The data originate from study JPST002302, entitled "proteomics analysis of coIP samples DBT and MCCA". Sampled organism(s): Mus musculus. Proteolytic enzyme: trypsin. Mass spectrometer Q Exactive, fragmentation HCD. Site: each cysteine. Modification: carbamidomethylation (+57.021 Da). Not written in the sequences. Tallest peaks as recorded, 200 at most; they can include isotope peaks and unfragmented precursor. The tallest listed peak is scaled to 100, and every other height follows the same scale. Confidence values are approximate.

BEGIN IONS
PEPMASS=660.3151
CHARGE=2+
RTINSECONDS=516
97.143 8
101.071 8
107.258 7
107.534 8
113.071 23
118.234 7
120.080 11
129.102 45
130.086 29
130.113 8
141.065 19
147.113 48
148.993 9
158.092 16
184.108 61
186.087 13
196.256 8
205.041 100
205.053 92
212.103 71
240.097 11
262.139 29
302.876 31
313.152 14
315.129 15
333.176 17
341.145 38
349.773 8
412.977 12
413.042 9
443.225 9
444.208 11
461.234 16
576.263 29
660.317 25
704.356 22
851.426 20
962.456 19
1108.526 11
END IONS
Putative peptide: [+26.0157]-NAEQFKDQADK (confidence 0.90)
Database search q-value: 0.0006 | Observed mass: 1318.616 Da
Peak identities:
| m/z | ion |
|---|---|
| 101.071 | immonium Q |
| 113.071 | a1 |
| 120.080 | immonium F |
| 129.102 | y1-H2O |
| 130.086 | y1-NH3 |
| 141.065 | b1 |
| 147.113 | y1 |
| 184.108 | a2 |
| 212.103 | b2 |
| 262.139 | y2 |
| 313.152 | a3 |
| 315.129 | int DQA |
| 333.176 | y3 |
| 341.145 | b3 |
| 443.225 | y4-H2O |
| 444.208 | y4-NH3 |
| 461.234 | y4 |
| 576.263 | y5 |
| 660.317 | parent++ |
| 704.356 | y6 |
| 851.426 | y7 |
| 962.456 | y8-NH3 |
| 1108.526 | y9 |